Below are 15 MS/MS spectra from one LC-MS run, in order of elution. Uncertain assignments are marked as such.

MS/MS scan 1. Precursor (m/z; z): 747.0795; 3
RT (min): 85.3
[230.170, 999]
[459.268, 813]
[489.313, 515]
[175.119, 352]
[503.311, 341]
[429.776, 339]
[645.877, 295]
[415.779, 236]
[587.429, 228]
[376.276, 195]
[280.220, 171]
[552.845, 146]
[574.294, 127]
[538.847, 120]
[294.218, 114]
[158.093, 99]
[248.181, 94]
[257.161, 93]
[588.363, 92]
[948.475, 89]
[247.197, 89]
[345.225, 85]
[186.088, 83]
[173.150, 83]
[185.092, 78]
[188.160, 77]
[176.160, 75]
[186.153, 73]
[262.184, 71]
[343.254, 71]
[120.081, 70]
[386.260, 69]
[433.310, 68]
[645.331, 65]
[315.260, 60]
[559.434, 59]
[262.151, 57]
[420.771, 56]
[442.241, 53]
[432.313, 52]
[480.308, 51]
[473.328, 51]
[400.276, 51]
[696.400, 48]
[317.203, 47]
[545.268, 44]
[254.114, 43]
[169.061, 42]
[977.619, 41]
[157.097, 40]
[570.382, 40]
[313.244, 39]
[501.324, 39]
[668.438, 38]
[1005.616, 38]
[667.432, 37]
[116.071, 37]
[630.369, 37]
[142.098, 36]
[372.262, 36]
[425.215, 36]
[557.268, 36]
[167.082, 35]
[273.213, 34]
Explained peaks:
175.119: y1 +R
459.268: y4 +GQV
574.294: y5 +N[+0.9840]
645.331: y6 +A
948.475: y9 +TTT
587.429: b1 +[+229.1629]-K[+229.1629]
294.218: b1 2+
386.260: b3 2+ +PS
429.776: b4 2+ +S
1005.616: b5 +F
503.311: b5 2+
552.845: b6 2+ +V
588.363: b7 2+ +A
645.877: b8 2+ +D
696.400: b9 2+ +T
158.093: y1-NH3
257.161: y2-NH3
442.241: y4-NH3
557.268: y5-NH3
420.771: b4-H2O 2+
559.434: a1
977.619: a5
157.097: internal-PS-CO
167.082: internal-PS-H2O
185.092: internal-PS
186.088: internal-GQ
120.081: imm. F
230.170: tag ion
Best hit: [+229.1629]-K[+229.1629]PSSFVADTTTAN[+0.9840]GQVR as its M+1 isotope (0.90)
Organism: Emiliania huxleyi

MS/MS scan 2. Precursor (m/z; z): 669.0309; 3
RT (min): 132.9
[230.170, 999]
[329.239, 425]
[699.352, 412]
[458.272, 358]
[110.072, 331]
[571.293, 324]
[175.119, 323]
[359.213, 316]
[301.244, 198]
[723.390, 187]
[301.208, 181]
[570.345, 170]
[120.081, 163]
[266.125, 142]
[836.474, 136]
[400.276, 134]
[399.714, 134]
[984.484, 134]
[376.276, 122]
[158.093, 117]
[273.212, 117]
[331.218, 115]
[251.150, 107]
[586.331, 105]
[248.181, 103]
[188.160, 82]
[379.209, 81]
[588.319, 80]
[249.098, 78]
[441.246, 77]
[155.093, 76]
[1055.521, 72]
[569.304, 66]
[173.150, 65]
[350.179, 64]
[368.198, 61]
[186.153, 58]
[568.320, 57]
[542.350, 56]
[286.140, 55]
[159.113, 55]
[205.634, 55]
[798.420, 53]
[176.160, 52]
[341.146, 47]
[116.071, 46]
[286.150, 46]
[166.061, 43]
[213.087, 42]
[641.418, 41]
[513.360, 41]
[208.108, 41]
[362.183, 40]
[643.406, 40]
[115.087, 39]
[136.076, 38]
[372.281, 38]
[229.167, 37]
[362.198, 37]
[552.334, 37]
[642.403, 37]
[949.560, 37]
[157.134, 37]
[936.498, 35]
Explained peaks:
175.119: y1 +R
458.272: y4 +PSV
586.331: y5 +Q
723.390: y6 +H
362.198: y6 2+
836.474: y7 +I
949.560: y8 +I
568.320: y10 2+ +DA
359.213: b1 +[+229.1629]-E
571.293: b3 +PD
699.352: b4 +Q
798.420: b5 +V
984.484: b7 +AD
1055.521: b8 +A
158.093: y1-NH3
441.246: y4-NH3
569.304: y5-NH3
331.218: a1
213.087: internal-PD
251.150: internal-IH
266.125: internal-HQ
286.140: internal-VAD
341.146: internal-PDQ
379.209: internal-IHQ
110.072: imm. H
230.170: tag ion
Best hit: [+229.1629]-EPDQVADAIIHQPSVR as its M+1 isotope (0.99)

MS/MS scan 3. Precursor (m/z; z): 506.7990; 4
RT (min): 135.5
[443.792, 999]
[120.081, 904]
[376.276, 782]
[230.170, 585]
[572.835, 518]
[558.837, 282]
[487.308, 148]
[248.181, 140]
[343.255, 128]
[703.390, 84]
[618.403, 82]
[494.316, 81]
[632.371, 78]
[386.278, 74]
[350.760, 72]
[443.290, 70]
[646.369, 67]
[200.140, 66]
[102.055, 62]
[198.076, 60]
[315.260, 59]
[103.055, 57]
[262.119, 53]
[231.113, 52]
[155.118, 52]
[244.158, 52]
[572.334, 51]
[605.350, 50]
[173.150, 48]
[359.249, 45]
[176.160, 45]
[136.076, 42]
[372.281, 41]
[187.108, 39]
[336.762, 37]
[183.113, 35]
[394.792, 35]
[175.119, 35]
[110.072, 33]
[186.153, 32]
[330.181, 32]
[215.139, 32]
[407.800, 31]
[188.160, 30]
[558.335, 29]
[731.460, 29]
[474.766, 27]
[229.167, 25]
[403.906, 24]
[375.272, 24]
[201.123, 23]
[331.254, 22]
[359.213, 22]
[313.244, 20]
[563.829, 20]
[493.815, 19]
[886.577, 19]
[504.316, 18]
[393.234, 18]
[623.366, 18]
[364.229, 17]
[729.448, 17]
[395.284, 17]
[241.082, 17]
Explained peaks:
376.276: y1 +K[+229.1629]
618.403: y3 +IE
343.255: b1 +[+229.1629]-L
350.760: b2 2+ +K[+229.1629]
386.278: b3 2+ +A
886.577: b4 +D
443.792: b4 2+
572.835: b6 2+ +EE
646.369: b7 2+ +F
703.390: b8 2+ +N
359.249: y1-NH3
487.308: y2-H2O
244.158: y2-H2O 2+
563.829: b6-H2O 2+
315.260: a1
262.119: internal-FN
102.055: imm. E
120.081: imm. F
230.170: tag ion
Best hit: [+229.1629]-LK[+229.1629]ADEEFNIEK[+229.1629] as its M+1 isotope (0.99)
Organism: Emiliania huxleyi

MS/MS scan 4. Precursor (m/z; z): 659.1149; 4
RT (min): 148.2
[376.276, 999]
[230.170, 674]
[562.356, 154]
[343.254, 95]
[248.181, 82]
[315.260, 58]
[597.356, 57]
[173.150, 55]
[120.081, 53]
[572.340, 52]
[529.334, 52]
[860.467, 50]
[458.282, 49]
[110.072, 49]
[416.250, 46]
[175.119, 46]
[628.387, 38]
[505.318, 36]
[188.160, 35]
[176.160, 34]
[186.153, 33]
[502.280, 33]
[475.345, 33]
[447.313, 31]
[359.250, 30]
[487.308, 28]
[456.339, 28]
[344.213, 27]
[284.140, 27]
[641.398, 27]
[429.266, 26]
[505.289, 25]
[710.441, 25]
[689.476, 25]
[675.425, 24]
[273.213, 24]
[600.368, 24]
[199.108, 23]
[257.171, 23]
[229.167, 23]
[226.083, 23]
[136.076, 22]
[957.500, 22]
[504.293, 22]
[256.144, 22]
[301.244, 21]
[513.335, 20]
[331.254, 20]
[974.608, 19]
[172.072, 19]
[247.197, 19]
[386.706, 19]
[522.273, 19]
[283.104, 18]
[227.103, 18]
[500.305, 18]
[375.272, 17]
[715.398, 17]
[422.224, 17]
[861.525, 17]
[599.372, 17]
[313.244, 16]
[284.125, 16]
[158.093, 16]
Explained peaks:
376.276: y1 +K[+229.1629]
513.335: y2 +H
257.171: y2 2+
600.368: y3 +S
416.250: b1 +[+229.1629]-W
529.334: b2 +L
715.398: b4 +EG
957.500: b6 +NQ
359.250: y1-NH3
110.072: imm. H
120.081: imm. F
230.170: tag ion
Best hit: [+229.1629]-WLEGNQLAEK[+229.1629]EEFSHK[+229.1629] as its M+1 isotope (0.75); alternatively anything else (0.25)

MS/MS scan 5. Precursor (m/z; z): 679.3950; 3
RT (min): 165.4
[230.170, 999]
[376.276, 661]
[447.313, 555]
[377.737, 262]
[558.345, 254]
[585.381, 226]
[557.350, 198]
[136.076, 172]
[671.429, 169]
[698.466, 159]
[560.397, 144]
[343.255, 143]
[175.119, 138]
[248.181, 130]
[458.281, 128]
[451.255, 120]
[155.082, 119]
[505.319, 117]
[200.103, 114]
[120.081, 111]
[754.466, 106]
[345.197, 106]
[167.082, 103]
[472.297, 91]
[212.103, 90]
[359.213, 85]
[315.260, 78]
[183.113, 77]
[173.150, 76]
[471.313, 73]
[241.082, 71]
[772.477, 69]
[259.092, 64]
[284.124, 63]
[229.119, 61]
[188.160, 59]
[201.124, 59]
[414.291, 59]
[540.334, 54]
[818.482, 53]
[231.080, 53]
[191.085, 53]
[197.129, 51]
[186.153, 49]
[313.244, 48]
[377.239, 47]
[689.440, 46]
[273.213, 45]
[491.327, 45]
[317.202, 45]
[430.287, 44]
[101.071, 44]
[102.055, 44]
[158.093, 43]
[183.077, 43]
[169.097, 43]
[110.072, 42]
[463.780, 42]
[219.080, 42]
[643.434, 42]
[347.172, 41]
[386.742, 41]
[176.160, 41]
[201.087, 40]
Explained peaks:
376.276: y1 +K[+229.1629]
447.313: y2 +A
560.397: y3 +I
689.440: y4 +E
818.482: y5 +E
343.255: b1 +[+229.1629]-I
414.291: b2 +A
471.313: b3 +G
558.345: b4 +S
671.429: b5 +I
772.477: b6 +T
430.287: y2-NH3
540.334: b4-H2O
754.466: b6-H2O
315.260: a1
643.434: a5
101.071: imm. Q
102.055: imm. E
230.170: tag ion
Best hit: [+229.1629]-IAGSITM[+15.9949]AQVEEIAK[+229.1629] as its M+1 isotope (0.90)
Organism: Emiliania huxleyi

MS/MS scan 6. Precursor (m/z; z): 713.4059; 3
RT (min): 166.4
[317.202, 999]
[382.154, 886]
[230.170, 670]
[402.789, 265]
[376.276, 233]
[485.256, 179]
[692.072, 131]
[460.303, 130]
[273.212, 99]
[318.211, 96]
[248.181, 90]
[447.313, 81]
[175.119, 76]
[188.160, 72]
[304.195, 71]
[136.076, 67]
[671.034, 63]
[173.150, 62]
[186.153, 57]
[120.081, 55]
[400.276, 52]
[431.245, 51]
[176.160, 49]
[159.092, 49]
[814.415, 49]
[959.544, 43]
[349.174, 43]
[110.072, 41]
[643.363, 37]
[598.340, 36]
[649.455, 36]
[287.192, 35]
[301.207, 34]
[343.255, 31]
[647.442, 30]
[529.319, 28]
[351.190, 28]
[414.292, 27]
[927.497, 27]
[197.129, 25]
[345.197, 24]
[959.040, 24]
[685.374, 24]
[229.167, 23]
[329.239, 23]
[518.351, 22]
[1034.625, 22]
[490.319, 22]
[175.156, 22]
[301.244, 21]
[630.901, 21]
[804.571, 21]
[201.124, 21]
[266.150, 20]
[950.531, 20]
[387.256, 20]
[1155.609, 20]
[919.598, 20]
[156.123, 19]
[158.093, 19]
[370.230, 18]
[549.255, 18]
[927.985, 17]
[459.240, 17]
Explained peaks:
376.276: y1 +K[+229.1629]
804.571: y3 +AK[+229.1629]
402.789: y3 2+
919.598: y4 +D
460.303: y4 2+
1034.625: y5 +D
630.901: y7 2+ +LI
287.192: b1 +[+229.1629]-G
549.255: b3 +M[+15.9949]D
370.230: b2-CH4SO
485.256: b3-CH4SO
598.340: b4-CH4SO
685.374: b5-CH4SO
814.415: b6-CH4SO
927.497: b7-CH4SO
1155.609: b9-CH4SO
692.072: p-CH4SO 3+
230.170: tag ion
Best hit: [+229.1629]-GM[+15.9949]DISELIDDAK[+229.1629]K[+229.1629] (0.80); alternatively anything else (0.20)

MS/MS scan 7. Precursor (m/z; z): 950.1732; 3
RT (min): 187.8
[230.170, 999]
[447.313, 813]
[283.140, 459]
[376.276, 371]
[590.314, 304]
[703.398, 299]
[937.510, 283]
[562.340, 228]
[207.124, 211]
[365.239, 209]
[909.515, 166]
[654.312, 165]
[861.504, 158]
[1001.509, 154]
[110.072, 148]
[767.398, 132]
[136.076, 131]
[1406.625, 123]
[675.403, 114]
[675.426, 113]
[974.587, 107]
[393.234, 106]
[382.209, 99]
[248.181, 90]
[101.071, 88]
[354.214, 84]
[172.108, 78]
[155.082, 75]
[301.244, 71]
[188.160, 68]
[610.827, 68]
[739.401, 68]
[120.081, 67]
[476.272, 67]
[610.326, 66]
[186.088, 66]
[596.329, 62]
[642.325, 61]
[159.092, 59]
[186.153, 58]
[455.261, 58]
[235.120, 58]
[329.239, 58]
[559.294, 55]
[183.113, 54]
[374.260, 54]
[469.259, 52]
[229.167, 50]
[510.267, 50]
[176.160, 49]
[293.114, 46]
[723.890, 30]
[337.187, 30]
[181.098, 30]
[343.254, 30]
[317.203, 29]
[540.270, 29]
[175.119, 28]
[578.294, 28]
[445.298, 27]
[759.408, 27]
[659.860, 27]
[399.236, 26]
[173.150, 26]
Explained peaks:
376.276: y1 +K[+229.1629]
447.313: y2 +A
562.340: y3 +D
675.426: y4 +I
861.504: y5 +W
974.587: y6 +L
393.234: b1 +[+229.1629]-Y
540.270: b2 +M[+15.9949]
654.312: b3 +N
767.398: b4 +L
1001.509: b6 +PH
578.294: b8 2+ +PG
642.325: b9 2+ +Q
476.272: b2-CH4SO
590.314: b3-CH4SO
703.398: b4-CH4SO
937.510: b6-CH4SO
365.239: a1
739.401: a4
283.140: internal-PGQ
382.209: internal-PGQV
510.267: internal-PGQVQ
101.071: imm. Q
110.072: imm. H
136.076: imm. Y
159.092: imm. W
230.170: tag ion
Best hit: [+229.1629]-YM[+15.9949]NLPHPGQVQAEYLWIDAK[+229.1629] as its M+1 isotope (0.99)

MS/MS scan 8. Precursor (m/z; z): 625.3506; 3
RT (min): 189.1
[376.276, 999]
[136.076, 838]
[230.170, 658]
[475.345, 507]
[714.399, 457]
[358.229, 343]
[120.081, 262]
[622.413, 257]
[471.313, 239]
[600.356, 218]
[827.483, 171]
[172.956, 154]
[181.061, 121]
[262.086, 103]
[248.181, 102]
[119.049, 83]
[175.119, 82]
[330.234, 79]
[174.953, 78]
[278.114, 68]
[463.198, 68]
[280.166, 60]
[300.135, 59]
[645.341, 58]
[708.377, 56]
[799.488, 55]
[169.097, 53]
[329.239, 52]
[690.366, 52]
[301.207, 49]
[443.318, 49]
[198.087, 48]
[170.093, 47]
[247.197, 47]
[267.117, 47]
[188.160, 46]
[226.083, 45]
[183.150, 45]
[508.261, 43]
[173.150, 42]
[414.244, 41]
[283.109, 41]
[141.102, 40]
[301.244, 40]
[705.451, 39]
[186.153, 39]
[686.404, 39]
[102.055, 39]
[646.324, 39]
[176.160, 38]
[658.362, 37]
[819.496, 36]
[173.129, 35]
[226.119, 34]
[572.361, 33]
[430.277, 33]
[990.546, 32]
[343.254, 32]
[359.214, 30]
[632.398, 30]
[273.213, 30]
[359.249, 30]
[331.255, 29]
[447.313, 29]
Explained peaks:
376.276: y1 +K[+229.1629]
475.345: y2 +V
622.413: y3 +F
358.229: b1 +[+229.1629]-Q
471.313: b2 +I
600.356: b3 +E
714.399: b4 +N
827.483: b5 +L
990.546: b6 +Y
359.249: y1-NH3
705.451: y4-CH4SO
819.496: y5-CH4SO
330.234: a1
443.318: a2
572.361: a3
686.404: a4
799.488: a5
262.086: internal-NM[+15.9949]
278.114: internal-YN
102.055: imm. E
120.081: imm. F
136.076: imm. Y
230.170: tag ion
Best hit: [+229.1629]-QIENLYNM[+15.9949]FVK[+229.1629] as its M+1 isotope (0.99)
Organism: Emiliania huxleyi

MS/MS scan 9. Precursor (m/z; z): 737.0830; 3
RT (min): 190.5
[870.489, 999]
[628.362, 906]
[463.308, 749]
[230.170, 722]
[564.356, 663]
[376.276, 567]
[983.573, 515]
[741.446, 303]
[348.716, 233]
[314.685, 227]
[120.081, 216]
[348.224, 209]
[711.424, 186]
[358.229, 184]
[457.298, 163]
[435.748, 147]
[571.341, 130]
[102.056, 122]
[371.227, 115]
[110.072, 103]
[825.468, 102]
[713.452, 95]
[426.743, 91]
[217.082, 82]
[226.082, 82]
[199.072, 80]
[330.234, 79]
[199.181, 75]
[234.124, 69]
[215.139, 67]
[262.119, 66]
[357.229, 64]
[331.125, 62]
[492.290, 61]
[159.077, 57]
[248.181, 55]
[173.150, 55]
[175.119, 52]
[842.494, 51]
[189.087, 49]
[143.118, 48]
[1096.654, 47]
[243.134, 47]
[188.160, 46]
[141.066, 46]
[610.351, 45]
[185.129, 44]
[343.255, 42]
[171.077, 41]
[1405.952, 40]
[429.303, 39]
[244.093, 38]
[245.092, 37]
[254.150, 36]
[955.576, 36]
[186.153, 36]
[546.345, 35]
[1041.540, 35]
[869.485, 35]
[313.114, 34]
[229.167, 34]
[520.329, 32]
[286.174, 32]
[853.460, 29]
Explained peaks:
376.276: y1 +K[+229.1629]
463.308: y2 +S
564.356: y3 +T
711.424: y4 +F
825.468: y5 +N
1041.540: y7 +SE
358.229: b1 +[+229.1629]-Q
457.298: b2 +V
571.341: b3 +N
628.362: b4 +G
741.446: b5 +I
870.489: b6 +E
983.573: b7 +L
1096.654: b8 +I
546.345: y3-H2O
610.351: b4-H2O
853.460: b6-NH3
330.234: a1
429.303: a2
713.452: a5
842.494: a6
955.576: a7
141.066: internal-AS-H2O
159.077: internal-AS
171.077: internal-TS-H2O
185.129: internal-IA
189.087: internal-TS
199.072: internal-SE-H2O
215.139: internal-IE-CO
217.082: internal-SE
226.082: internal-EN-H2O
234.124: internal-NF-CO
243.134: internal-IE
244.093: internal-EN
262.119: internal-NF
313.114: internal-SEN-H2O
331.125: internal-SEN
102.056: imm. E
120.081: imm. F
230.170: tag ion
Best hit: [+229.1629]-QVNGIELIASENFTSK[+229.1629] as its M+1 isotope (0.99)
Organism: Emiliania huxleyi

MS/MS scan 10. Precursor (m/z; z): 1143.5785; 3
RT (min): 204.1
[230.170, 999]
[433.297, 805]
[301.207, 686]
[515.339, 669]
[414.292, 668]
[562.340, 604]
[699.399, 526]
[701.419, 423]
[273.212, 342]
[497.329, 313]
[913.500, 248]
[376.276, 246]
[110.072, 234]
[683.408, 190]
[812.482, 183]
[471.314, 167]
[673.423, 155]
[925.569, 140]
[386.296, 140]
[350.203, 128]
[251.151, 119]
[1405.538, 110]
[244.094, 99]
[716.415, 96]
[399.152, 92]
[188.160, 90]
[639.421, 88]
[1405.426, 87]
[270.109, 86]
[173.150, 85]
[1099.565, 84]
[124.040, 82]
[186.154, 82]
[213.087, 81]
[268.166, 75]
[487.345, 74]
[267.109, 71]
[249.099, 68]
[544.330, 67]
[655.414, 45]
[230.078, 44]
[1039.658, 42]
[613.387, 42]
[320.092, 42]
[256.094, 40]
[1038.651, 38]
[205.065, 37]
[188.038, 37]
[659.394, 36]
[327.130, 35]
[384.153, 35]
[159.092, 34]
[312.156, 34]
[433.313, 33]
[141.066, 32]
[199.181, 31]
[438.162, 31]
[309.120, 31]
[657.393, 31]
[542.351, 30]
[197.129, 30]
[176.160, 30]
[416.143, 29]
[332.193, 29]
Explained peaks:
376.276: y1 +K[+229.1629]
433.297: y2 +G
562.340: y3 +E
699.399: y4 +H
350.203: y4 2+
812.482: y5 +L
925.569: y6 +L
1038.651: y7 +L
301.207: b1 +[+229.1629]-A
414.292: b2 +L
515.339: b3 +T
701.419: b4 +W
913.500: b6 +PD
1099.565: b8 +GE
544.330: y3-H2O
497.329: b3-H2O
683.408: b4-H2O
273.212: a1
386.296: a2
487.345: a3
673.423: a4
205.065: internal-GM[+15.9949]
213.087: internal-PD
230.078: internal-DGG
244.094: internal-DQ
249.099: internal-HE-H2O
251.151: internal-LH
267.109: internal-HE
270.109: internal-PDG
320.092: internal-GM[+15.9949]D
399.152: internal-PDGE
110.072: imm. H
159.092: imm. W
230.170: tag ion
1039.658: y7 13C
Best hit: [+229.1629]-ALTWPDGEGM[+15.9949]DQIVDDGGDATLLLHEGK[+229.1629] as its M+1 isotope (0.90)

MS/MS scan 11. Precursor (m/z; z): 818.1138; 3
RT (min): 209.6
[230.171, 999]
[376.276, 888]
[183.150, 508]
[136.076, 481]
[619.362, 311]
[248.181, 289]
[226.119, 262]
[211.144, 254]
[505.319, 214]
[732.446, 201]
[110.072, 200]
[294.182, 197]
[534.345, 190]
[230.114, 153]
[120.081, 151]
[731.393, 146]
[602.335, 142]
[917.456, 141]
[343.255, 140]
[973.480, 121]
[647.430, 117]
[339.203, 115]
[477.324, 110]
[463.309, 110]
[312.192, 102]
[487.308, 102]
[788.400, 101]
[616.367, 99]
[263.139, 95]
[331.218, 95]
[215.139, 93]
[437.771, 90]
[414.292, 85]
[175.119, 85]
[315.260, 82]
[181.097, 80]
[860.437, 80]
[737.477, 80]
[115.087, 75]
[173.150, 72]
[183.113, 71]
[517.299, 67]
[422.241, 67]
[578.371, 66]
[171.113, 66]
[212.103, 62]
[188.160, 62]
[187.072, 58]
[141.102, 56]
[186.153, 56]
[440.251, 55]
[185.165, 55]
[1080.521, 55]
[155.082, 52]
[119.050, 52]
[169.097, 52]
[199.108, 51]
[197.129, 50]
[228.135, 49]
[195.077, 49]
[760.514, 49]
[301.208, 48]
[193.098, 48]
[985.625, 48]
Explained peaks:
376.276: y1 +K[+229.1629]
505.319: y2 +E
619.362: y3 +N
732.446: y4 +I
331.218: b1 +[+229.1629]-T
517.299: b2 +W
616.367: b3 +V
731.393: b4 +D
860.437: b5 +E
917.456: b6 +G
1080.521: b7 +Y
487.308: y2-H2O
602.335: y3-NH3
294.182: internal-TPL-H2O
312.192: internal-TPL
440.251: internal-PLTQ
136.076: imm. Y
230.171: tag ion
Best hit: [+229.1629]-TWVDEGYTPLTQVINEK[+229.1629] as its M+1 isotope (0.99)

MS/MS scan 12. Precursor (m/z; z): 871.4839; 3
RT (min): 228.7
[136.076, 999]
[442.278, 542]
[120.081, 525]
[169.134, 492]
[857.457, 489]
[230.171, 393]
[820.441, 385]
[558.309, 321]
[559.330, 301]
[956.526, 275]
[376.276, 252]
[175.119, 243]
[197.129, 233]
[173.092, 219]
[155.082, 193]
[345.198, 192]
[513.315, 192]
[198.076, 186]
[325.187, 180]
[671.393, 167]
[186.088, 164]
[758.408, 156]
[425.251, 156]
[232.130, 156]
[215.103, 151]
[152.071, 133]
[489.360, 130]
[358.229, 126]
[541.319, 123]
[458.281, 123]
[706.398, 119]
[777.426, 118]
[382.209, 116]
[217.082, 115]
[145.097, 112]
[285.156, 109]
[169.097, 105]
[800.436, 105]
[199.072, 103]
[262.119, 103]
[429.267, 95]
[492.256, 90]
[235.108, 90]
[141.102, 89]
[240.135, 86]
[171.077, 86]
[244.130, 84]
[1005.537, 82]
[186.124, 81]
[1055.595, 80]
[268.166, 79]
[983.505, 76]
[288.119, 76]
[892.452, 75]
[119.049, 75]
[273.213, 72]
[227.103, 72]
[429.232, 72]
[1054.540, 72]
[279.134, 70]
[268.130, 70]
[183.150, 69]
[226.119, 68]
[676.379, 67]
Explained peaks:
175.119: y1 +R
442.278: y4 +PGL
513.315: y5 +A
676.379: y6 +Y
777.426: y7 +T
892.452: y8 +D
1005.537: y9 +L
358.229: b1 +[+229.1629]-Q
429.267: b2 +A
558.309: b3 +E
671.393: b4 +L
800.436: b5 +E
857.457: b6 +G
956.526: b7 +V
1055.595: b8 +V
425.251: y4-NH3
226.119: internal-APG
268.166: internal-VAP
285.156: internal-VQG
325.187: internal-PVQ
382.209: internal-PVQG
429.232: internal-VLDT
136.076: imm. Y
230.171: tag ion
Best hit: [+229.1629]-QAELEGVVAPVQGVLDTYAPGLR as its M+1 isotope (0.99)

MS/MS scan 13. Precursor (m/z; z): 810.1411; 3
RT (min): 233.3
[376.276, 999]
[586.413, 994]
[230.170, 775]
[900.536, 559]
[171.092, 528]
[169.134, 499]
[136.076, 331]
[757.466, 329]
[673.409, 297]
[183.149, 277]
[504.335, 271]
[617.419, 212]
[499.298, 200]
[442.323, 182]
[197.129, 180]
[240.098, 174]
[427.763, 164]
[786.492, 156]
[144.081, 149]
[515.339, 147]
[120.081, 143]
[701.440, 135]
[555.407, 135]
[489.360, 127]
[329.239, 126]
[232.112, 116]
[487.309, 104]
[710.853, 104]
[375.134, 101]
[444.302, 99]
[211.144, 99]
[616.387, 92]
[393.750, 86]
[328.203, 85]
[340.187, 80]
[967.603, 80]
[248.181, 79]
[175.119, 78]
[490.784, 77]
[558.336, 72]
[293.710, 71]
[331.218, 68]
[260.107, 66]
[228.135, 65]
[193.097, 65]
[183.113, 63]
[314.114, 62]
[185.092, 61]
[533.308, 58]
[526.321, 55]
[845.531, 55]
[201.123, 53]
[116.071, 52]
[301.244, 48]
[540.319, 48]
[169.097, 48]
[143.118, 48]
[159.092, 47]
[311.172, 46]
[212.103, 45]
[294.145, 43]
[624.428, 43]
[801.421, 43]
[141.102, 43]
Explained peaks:
376.276: y1 +K[+229.1629]
504.335: y2 +Q
617.419: y3 +L
845.531: y5 +DI
329.239: b1 +[+229.1629]-V
442.323: b2 +L
555.407: b3 +I
757.466: b5 +SD
967.603: b7 +PI
487.309: y2-NH3
624.428: b4-H2O
301.244: a1
340.187: internal-PIE
375.134: internal-C[+57.0215]VD
230.170: tag ion
Best hit: [+229.1629]-VLISDPIEQVC[+57.0215]VDILQK[+229.1629] as its M+1 isotope (0.99)

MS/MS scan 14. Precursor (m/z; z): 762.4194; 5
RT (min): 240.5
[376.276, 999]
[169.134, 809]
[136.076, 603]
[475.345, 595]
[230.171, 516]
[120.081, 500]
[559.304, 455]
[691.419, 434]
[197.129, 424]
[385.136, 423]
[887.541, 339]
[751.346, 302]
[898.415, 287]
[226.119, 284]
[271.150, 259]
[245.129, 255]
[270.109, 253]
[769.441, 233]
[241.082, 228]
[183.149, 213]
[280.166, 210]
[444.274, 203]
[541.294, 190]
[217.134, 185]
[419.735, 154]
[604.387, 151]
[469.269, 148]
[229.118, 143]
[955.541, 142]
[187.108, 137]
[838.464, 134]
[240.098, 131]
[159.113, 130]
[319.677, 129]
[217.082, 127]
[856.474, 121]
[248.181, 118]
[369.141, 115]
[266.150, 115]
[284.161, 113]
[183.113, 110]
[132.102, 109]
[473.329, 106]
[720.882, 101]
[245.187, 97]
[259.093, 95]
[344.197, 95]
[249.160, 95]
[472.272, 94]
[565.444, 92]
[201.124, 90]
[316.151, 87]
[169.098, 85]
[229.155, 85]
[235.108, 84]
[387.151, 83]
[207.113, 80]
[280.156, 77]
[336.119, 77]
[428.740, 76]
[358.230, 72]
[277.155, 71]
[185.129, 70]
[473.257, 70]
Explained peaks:
376.276: y1 +K[+229.1629]
475.345: y2 +V
604.387: y3 +E
691.419: y4 +S
887.541: y6 +PV
444.274: y6 2+
358.230: b1 +[+229.1629]-Q
472.272: b2 +N
559.304: b3 +S
769.441: b5 +PI
856.474: b6 +S
955.541: b7 +V
541.294: b3-H2O
838.464: b6-H2O
266.150: internal-PVS-H2O
284.161: internal-PVS
316.151: internal-SVE
336.119: internal-N[+0.9840]GY
369.141: internal-EEQ-H2O
387.151: internal-EEQ
136.076: imm. Y
230.171: tag ion
Best hit: [+229.1629]-QNSPISVEEQVAIIYAGIN[+0.9840]GYLDTIPVSEVK[+229.1629] as its M+2 isotope (0.90)
Organism: Emiliania huxleyi

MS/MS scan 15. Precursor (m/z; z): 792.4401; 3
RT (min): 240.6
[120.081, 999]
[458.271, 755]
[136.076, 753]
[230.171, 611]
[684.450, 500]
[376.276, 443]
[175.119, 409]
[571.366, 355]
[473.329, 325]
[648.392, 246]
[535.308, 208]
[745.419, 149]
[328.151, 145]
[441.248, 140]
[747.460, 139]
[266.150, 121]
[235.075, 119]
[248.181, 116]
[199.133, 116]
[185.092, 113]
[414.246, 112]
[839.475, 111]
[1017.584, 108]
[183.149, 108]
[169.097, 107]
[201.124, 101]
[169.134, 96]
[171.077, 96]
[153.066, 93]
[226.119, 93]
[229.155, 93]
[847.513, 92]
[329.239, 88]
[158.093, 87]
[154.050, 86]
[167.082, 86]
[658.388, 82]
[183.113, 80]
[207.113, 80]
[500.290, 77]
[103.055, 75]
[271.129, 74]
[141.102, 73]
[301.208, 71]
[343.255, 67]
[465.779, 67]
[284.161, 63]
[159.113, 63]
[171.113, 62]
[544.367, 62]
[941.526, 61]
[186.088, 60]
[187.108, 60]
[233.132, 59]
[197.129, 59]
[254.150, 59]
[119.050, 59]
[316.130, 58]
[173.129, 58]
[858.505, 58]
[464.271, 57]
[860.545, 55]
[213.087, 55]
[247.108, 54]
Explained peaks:
175.119: y1 +R
458.271: y4 +PSV
658.388: y6 +SI
745.419: y7 +S
858.505: y8 +I
329.239: b1 +[+229.1629]-V
571.366: b3 +EL
684.450: b4 +I
847.513: b5 +Y
158.093: y1-NH3
441.248: y4-NH3
1017.584: b7-H2O
159.113: internal-VS-CO
167.082: internal-PS-H2O
169.097: internal-VS-H2O
173.129: internal-IS-CO
183.113: internal-IS-H2O
185.092: internal-PS
187.108: internal-VS
201.124: internal-IS
235.075: internal-SM[+15.9949]
266.150: internal-PSV-H2O
284.161: internal-PSV
120.081: imm. F
136.076: imm. Y
230.171: tag ion
Best hit: [+229.1629]-VELIYTSFVSM[+15.9949]ISSIPSVR as its M+2 isotope (0.98)
Organism: Emiliania huxleyi

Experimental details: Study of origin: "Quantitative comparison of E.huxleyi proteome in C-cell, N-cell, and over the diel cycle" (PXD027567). Sample source (organism): Emiliania huxleyi. Proteolysis: trypsin. Spectra were acquired by HCD fragmentation; the instrument was Q Exactive HF.